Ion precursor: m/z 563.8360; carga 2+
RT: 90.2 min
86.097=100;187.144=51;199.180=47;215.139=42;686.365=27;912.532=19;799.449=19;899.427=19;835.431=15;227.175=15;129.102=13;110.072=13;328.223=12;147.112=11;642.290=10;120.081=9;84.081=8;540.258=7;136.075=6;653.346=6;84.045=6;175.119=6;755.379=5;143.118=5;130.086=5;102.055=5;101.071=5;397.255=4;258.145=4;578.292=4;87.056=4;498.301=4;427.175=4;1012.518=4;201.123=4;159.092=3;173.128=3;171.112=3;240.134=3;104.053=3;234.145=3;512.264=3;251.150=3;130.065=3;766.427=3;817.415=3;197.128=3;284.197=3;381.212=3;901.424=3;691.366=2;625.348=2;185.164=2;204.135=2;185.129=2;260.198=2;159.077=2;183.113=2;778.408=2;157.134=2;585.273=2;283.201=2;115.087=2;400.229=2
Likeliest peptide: TLLLGMTHIK
Estimated probability: 0.99
PTMs: none | Precursor error: -0.5 ppm | Matched intensity: 60% | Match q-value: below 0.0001 | Order taken from the database: T1-L2, G5-M6
Interpreted peaks:
84.081,imm K-NH3
86.097,imm L/I
104.053,imm M
110.072,imm H
129.102,y1-H2O
130.086,y1-NH3
143.118,LG-CO internal
147.112,y1
171.112,LG internal
187.144,a2
197.128,b2-H2O
215.139,b2
251.150,HI internal
260.198,y2
328.223,b3
397.255,y3
400.229,y7++
427.175,GMTH internal
498.301,y4
686.365,y6
799.449,y7
912.532,y8
Probably co-isolated: LLGSLGGM[Oxidation]FSK, 2+, precursor 563.30. Ions: b2 227.175, y2 234.145, b3 284.197, y3 381.212, y5 585.273, y6 642.290, y7 755.379, y9 899.427, y10 1012.518

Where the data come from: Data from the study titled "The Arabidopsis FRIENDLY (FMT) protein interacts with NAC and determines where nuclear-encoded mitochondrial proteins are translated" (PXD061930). Sample organism: Arabidopsis thaliana. The sample: material: seedlings; time: 8 days growth, 6 h biotin labelling; medium: liquid medium; extract: streptavidin-purified biotinylated proteins, on-bead trypsin digest. Proteins were digested with trypsin. The data come from Q Exactive Plus.